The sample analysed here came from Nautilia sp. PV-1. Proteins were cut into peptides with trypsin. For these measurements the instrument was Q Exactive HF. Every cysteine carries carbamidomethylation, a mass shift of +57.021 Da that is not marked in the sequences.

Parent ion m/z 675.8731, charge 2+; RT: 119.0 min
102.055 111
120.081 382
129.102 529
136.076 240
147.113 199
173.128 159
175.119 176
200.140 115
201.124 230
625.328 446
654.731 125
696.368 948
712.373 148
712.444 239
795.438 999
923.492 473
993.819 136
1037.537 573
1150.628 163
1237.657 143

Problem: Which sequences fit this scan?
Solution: LSLNQVAYLSSR
Est. probability: 99%

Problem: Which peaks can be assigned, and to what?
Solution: 136.076: imm. Y | 173.128: a2+ | 175.119: y1+ | 201.124: b2+ | 625.328: y5+ | 696.368: y6+ | 795.438: y7+ | 923.492: y8+ | 1037.537: y9+ | 1150.628: y10+ | 1237.657: y11+